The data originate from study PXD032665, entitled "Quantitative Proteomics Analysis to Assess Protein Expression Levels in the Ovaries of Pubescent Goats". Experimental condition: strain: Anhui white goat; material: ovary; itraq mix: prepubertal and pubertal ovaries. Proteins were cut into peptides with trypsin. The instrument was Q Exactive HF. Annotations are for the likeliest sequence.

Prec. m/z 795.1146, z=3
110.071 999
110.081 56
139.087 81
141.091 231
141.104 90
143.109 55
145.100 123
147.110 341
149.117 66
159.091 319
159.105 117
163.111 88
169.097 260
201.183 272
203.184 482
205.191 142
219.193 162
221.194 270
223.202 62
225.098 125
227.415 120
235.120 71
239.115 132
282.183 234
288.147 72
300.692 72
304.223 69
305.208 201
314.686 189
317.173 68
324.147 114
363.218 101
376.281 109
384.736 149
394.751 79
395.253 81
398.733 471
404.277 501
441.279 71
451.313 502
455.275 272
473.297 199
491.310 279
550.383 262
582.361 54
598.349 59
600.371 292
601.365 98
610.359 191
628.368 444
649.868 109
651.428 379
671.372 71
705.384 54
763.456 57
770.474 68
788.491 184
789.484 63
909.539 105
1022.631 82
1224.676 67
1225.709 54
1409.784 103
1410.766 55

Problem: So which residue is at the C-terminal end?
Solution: Lysine, K.

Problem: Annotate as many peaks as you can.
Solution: 110.071 -> Imm-H; 159.091 -> Imm-W; 169.097 -> int. PA; 225.098 -> int. SH; 235.120 -> int. HP; 239.115 -> int. HT; 314.686 -> b3^2+; 363.218 -> b4^2+; 376.281 -> a1; 394.751 -> y4^2+; 398.733 -> b5^2+; 404.277 -> b1; 451.313 -> y1; 455.275 -> b6^2+; 473.297 -> b2-H2O; 491.310 -> b2; 550.383 -> y2; 600.371 -> a3; 610.359 -> b3-H2O; 628.368 -> b3; 651.428 -> y3; 705.384 -> b11^2+; 770.474 -> y4-H2O; 788.491 -> y4; 909.539 -> b6; 1022.631 -> b7; 1224.676 -> b9; 1409.784 -> b11

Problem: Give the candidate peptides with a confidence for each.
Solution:
1. [+304.2054]-VSHPALLSDGQWHTVK[+304.2054] (confident)

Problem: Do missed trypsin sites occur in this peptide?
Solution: None.

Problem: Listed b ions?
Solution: b1, b2, b3, b4, b5, b6, b7, b9 and b11.

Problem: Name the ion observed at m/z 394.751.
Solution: Ion: y4^2+. m/z: 394.751. Corresponds to the last 4 residues (HTVK), charge 2+.